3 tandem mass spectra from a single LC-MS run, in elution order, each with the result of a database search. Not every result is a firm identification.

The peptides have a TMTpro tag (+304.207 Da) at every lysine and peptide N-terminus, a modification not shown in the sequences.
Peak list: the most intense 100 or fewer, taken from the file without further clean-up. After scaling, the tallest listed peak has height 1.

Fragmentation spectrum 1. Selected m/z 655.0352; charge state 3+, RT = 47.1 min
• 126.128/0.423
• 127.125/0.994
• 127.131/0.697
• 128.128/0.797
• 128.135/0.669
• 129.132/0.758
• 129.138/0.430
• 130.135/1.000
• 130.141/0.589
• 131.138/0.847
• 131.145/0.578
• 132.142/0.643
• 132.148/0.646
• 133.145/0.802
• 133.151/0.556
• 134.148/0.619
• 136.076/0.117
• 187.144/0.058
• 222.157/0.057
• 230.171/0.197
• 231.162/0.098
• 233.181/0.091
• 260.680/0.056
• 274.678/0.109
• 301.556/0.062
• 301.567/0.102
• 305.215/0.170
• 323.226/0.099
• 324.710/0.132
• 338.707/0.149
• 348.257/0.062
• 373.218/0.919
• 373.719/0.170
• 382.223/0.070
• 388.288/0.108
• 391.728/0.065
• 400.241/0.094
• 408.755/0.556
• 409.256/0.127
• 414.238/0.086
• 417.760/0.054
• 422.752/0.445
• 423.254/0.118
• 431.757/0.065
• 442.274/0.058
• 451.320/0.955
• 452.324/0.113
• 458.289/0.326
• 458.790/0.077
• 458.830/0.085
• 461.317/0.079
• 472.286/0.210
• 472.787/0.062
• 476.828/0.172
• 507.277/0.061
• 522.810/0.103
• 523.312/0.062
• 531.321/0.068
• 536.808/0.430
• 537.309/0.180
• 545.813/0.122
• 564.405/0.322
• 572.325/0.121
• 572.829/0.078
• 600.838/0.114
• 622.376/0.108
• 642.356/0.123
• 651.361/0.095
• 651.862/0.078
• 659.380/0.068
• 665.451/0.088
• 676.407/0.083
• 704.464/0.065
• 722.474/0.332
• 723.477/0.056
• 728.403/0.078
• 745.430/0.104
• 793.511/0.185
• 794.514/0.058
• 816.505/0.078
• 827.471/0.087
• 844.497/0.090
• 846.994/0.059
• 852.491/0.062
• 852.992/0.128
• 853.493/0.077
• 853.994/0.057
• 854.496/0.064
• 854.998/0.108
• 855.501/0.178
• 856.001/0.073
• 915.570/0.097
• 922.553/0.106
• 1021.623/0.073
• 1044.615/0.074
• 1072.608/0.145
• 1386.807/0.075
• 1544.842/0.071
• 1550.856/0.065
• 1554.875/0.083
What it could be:
1) RSQS(ph)VVEAGTLK, 0.99
Ion assignments:
- reporter ion, 126.128
- reporter ion, 127.125
- reporter ion, 127.131
- reporter ion, 128.128
- reporter ion, 128.135
- reporter ion, 129.132
- reporter ion, 129.138
- reporter ion, 130.135
- reporter ion, 130.141
- reporter ion, 131.138
- reporter ion, 131.145
- reporter ion, 132.142
- reporter ion, 132.148
- reporter ion, 133.145
- reporter ion, 133.151
- reporter ion, 134.148
- b1++, 231.162
- b2++, 274.678
- intact tag, 305.215
- b3++, 338.707
- b4-H3PO4++, 373.218
- b4-H3PO4++ isotope, 373.719
- b5-H3PO4++, 422.752
- b5-H3PO4++ isotope, 423.254
- y1, 451.320
- y1 isotope, 452.324
- b1, 461.317
- b6-H3PO4++, 472.286
- b6-H3PO4++ isotope, 472.787
- b2-NH3, 531.321
- b7-H3PO4++, 536.808
- b7-H3PO4++ isotope, 537.309
- y2, 564.405
- b8-H3PO4++, 572.325
- b8-H3PO4++ isotope, 572.829
- b9-H3PO4++, 600.838
- p-H3PO4+++, 622.376
- b10-H3PO4++, 651.361
- b10-H3PO4++ isotope, 651.862
- b3-NH3, 659.380
- y3, 665.451
- b3, 676.407
- y4-H2O, 704.464
- y4, 722.474
- y4 isotope, 723.477
- b4-H3PO4, 745.430
- y5, 793.511
- y5 isotope, 794.514
- b5-H3PO4, 844.497
- y6, 922.553
- y7, 1021.623
- b7-H3PO4, 1072.608

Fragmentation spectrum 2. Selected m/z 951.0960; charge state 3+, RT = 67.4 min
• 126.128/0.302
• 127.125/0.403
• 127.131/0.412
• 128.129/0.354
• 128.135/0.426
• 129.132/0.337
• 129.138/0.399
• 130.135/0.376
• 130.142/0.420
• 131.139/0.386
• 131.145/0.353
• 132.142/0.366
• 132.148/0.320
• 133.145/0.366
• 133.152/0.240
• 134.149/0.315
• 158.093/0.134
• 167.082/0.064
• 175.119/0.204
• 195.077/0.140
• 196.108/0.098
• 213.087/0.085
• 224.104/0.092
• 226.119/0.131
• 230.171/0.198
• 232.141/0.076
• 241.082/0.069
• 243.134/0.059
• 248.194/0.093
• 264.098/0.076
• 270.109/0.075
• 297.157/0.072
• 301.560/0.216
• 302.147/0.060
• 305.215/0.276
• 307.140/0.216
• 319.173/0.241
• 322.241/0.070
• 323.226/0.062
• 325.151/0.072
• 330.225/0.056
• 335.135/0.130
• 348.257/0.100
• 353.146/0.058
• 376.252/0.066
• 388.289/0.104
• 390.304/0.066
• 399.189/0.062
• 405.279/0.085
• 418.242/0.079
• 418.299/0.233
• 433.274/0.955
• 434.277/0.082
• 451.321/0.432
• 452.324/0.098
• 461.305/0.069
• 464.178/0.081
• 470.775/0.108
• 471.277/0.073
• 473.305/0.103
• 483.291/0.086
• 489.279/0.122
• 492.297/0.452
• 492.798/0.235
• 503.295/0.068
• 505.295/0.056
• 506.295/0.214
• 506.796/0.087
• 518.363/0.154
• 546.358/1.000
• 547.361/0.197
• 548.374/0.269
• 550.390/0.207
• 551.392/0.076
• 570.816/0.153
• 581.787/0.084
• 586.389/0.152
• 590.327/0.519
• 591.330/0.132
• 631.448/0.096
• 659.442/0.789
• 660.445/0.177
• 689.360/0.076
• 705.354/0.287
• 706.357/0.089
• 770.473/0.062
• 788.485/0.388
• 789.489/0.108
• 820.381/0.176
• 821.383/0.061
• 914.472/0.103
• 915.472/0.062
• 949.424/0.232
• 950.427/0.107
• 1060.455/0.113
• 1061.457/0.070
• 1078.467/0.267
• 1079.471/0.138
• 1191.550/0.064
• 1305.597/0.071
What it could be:
1) QILEM(ox)S(ph)AEEDNLEEDDTAVSGR, 0.90
Ion assignments:
- reporter ion, 126.128
- reporter ion, 127.125
- reporter ion, 127.131
- reporter ion, 128.129
- reporter ion, 128.135
- reporter ion, 129.132
- reporter ion, 129.138
- reporter ion, 130.135
- reporter ion, 130.142
- reporter ion, 131.139
- reporter ion, 131.145
- reporter ion, 132.142
- reporter ion, 132.148
- reporter ion, 133.145
- reporter ion, 133.152
- reporter ion, 134.149
- y1-NH3, 158.093
- y1, 175.119
- y2, 232.141
- int. LE, 243.134
- y3-NH3, 302.147
- intact tag, 305.215
- y3, 319.173
- a1, 405.279
- y4, 418.242
- b1, 433.274
- b1 isotope, 434.277
- y5, 489.279
- a2, 518.363
- b2, 546.358
- b2 isotope, 547.361
- y6, 590.327
- y6 isotope, 591.330
- a3, 631.448
- b3, 659.442
- b3 isotope, 660.445
- y7, 705.354
- y7 isotope, 706.357
- b4-H2O, 770.473
- b4, 788.485
- b4 isotope, 789.489
- y8, 820.381
- y8 isotope, 821.383
- y9, 949.424
- y9 isotope, 950.427
- y10-H2O, 1060.455
- y10-H2O isotope, 1061.457
- y10, 1078.467
- y10 isotope, 1079.471
- y11, 1191.550
- y12, 1305.597

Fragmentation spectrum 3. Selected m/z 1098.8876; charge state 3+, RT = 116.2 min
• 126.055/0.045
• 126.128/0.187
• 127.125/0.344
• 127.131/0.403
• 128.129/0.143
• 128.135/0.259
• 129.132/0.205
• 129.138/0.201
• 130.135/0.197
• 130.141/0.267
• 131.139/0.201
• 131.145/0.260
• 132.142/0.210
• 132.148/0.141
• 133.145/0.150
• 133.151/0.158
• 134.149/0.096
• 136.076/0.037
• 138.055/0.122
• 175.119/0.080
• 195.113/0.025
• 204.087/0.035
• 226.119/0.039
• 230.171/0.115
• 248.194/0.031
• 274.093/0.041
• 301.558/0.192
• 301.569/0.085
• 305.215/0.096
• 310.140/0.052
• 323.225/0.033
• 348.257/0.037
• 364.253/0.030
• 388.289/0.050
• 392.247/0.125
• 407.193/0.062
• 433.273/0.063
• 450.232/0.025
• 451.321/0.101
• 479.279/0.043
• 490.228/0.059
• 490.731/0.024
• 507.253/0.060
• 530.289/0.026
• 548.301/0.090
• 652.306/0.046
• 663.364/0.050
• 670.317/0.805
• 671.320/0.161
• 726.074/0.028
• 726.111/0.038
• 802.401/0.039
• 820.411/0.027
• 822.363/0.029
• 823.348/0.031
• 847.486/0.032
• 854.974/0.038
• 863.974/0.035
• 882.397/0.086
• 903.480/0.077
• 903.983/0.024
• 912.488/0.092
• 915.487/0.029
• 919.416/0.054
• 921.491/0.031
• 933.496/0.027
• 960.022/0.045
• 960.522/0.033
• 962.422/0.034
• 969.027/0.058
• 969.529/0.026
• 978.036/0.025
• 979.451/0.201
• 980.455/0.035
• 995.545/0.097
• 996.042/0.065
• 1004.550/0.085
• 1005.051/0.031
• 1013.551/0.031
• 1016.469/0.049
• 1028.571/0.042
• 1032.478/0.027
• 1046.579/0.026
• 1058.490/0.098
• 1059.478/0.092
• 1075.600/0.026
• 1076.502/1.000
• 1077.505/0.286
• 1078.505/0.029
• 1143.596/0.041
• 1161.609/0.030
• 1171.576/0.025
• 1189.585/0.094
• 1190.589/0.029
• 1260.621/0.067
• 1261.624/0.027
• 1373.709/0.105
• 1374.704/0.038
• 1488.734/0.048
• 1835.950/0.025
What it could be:
1) SSS(ph)TGNLLDKDDLALPPPDYGTSSR, 0.80
2) SSST(ph)GNLLDKDDLALPPPDYGTSSR, 0.15
The site of the modification is ambiguous.
Ion assignments, assuming the first:
- reporter ion, 126.128
- reporter ion, 127.125
- reporter ion, 127.131
- reporter ion, 128.129
- reporter ion, 128.135
- reporter ion, 129.132
- reporter ion, 129.138
- reporter ion, 130.135
- reporter ion, 130.141
- reporter ion, 131.139
- reporter ion, 131.145
- reporter ion, 132.142
- reporter ion, 132.148
- reporter ion, 133.145
- reporter ion, 133.151
- reporter ion, 134.149
- Imm-Y, 136.076
- y1, 175.119
- int. PP, 195.113
- intact tag, 305.215
- int. PPD, 310.140
- a1, 364.253
- b1, 392.247
- int. PPPD, 407.193
- y4, 450.232
- b2, 479.279
- y9++, 490.228
- y9++ isotope, 490.731
- y5, 507.253
- b3-H3PO4, 548.301
- y6-H2O, 652.306
- int. DKD, 663.364
- y6, 670.317
- y6 isotope, 671.320
- b6-H3PO4, 820.411
- b11-H3PO4++, 854.974
- y8, 882.397
- b12-H3PO4++, 912.488
- b7-H3PO4, 933.496
- y9-NH3, 962.422
- b13-H3PO4++, 969.027
- b13-H3PO4++ isotope, 969.529
- y9, 979.451
- y9 isotope, 980.455
- b14-H3PO4++, 1004.550
- b14-H3PO4++ isotope, 1005.051
- b8-H3PO4, 1046.579
- y10-H2O, 1058.490
- y10-NH3, 1059.478
- y10, 1076.502
- y10 isotope, 1077.505
- y10 2nd isotope, 1078.505
- b9-H3PO4, 1161.609
- y11-H2O, 1171.576
- y11, 1189.585
- y11 isotope, 1190.589
- y12, 1260.621
- y12 isotope, 1261.624
- y13, 1373.709
- y13 isotope, 1374.704
- y14, 1488.734

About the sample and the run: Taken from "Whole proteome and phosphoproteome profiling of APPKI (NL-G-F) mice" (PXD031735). The material is from Mus musculus. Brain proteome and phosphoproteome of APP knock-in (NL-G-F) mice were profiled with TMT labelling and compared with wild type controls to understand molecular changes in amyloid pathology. Brains lysed, digested, labeled with 16 TMT tags and pooled; basic pH RP fractionation, 95% phosphopeptide enrichment and 5% whole proteome; nano-LC 2.5 h (proteome) or 4 h (phospho) gradient on Q Exactive HF. Experimental condition: material: brain. The protease here was trypsin. Instrument = Q Exactive HF; fragmentation = HCD.